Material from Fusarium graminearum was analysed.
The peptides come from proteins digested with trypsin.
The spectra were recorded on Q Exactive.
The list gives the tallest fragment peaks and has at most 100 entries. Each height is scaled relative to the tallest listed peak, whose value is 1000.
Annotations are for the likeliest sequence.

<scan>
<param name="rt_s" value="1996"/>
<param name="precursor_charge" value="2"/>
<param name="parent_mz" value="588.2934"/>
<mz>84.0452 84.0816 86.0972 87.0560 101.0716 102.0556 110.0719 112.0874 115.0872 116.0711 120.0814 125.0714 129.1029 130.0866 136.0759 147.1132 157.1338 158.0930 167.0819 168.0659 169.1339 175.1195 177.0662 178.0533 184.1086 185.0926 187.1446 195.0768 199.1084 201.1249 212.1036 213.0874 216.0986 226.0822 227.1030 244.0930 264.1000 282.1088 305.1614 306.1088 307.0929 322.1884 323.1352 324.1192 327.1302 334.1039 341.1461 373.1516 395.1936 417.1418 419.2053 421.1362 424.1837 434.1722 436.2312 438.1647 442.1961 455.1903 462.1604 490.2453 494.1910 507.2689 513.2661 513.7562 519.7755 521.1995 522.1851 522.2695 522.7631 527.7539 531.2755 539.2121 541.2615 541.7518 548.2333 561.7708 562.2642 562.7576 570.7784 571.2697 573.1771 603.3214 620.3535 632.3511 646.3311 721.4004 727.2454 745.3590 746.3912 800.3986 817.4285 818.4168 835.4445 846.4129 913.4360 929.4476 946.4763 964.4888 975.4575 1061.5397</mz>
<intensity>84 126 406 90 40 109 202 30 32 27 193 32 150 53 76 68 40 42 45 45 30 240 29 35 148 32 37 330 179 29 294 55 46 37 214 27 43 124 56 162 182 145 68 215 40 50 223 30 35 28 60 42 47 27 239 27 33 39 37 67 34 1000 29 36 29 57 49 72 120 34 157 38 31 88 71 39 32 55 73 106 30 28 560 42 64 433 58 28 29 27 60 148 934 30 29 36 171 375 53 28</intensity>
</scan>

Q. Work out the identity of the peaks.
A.
175.1195: y1
322.1884: y2
436.2312: y3
507.2689: y4
620.3535: y5
721.4004: y6
835.4445: y7
964.4888: y8
1061.5397: y9
531.2755: y9++
212.1036: b2
341.1461: b3
455.1903: b4
158.0930: y1-NH3
305.1614: y2-NH3
419.2053: y3-NH3
490.2453: y4-NH3
603.3214: y5-NH3
817.4285: y7-H2O
818.4168: y7-NH3
946.4763: y8-H2O
522.2695: y9-H2O++
522.7631: y9-NH3++
195.0768: b2-NH3
323.1352: b3-H2O
324.1192: b3-NH3
438.1647: b4-NH3
539.2121: b5-NH3
87.0560: a1
184.1086: a2
199.1084: internal PE-CO
216.0986: internal NT
226.0822: internal EN-H2O
227.1030: internal PE
244.0930: internal EN
442.1961: internal PENT
84.0452: imm(E-H2O)
86.0972: imm(L/I)
102.0556: imm(E)
112.0874: imm(R-NH3)
120.0814: imm(F)

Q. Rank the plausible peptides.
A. NPENTIANFR (almost certain)